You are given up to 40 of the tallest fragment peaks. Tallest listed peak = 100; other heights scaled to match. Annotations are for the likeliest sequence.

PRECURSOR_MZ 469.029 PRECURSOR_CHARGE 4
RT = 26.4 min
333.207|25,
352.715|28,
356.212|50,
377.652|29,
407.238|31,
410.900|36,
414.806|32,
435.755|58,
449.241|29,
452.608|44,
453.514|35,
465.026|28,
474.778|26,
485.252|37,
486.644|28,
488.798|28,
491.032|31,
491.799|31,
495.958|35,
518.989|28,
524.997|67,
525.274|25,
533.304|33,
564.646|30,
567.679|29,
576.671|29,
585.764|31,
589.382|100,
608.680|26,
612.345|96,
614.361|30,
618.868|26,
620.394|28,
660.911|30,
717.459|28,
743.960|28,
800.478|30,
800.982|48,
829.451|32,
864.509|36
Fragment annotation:
525.274: y4+
488.798: y8++
612.345: b5+
356.212: b6++
495.958: b12+++
Peptide matches:
1) ERPTKVWLPKLHLQQ (0.90)
Chemical formula: C87H141N25O21
Monoisotopic mass: 1872.0734 Da
Explained intensity: 16%
Cleavages seen: 5 of 14
Protein: Alpha-2-antiplasmin (Serpinf2, Q61247)
Protein positions: 329-343
Species: Mus musculus
Order not fixed by the main ion series: E1-K5, L8-L11, L13-Q15

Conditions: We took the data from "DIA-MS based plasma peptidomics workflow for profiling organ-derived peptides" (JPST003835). The specimen is from Mus musculus. Sample conditions: material: liver; extract: endogenous peptide extract. Keep in mind that nobody digested this sample with a protease before measuring it. Source instrument: timsTOF HT.